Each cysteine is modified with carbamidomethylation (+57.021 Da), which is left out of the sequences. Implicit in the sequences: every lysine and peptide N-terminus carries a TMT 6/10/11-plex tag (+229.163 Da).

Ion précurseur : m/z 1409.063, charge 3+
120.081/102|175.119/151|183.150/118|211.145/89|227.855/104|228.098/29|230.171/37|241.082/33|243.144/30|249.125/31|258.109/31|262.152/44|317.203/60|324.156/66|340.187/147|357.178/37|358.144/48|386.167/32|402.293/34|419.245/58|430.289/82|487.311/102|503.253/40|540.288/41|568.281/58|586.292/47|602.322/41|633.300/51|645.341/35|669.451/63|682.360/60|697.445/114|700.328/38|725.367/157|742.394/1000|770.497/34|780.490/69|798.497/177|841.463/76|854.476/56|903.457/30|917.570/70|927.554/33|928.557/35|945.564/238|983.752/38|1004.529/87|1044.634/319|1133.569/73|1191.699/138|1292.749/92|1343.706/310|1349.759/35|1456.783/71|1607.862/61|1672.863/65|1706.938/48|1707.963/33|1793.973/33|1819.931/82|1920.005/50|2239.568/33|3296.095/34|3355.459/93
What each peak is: F immonium 120.081, y1 175.119, internal PL-CO 183.150, internal PL 211.145, whole tag 230.171, internal TF 249.125, internal QE 258.109, b1 317.203, internal PPE 324.156, internal ELP 340.187, internal QEV 357.178, internal PEM 358.144, internal GAQE 386.167, a2 402.293, y3 419.245, b2 430.289, b3 487.311, internal PIEY 503.253, internal PPEML 568.281, internal PIEYV 602.322, y5 645.341, a5 669.451, b5 697.445, y6-NH3 725.367, y6 742.394, a6 770.497, b6-H2O 780.490, b6 798.497, y7 841.463, a7 917.570, b7-H2O 927.554, b7-H2O M+1 928.557, b7 945.564, y8 1004.529, b8 1044.634, y9 1133.569, b9 1191.699, b10 1292.749, y11 1343.706, b11 1349.759, y12 1456.783, b14 1607.862, y14 1672.863, b15 1706.938, b16 1793.973, y15 1819.931
Putative peptide: SIGPLTFVFTGSGNVSQGAQEVFSELPIEYVPPEMLR
Reliability: confident
PTMs: only the fixed ones; Formula: C190[13C]4H299N44[15N]O58S; Calculated monoisotopic mass: 4224.1656 Da; Intensity explained: 85%; Backbone bonds with an ion: 24 of 36

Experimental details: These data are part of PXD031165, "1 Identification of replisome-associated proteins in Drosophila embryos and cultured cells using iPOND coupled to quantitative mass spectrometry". The sample analysed here came from Drosophila melanogaster. Recorded for this sample: extract: iPOND streptavidin pull-down of EdU-labelled nascent chromatin; multiplexed conditions: EdU pulse and thymidine chase replicates. Digested with trypsin. Fragmentation = HCD.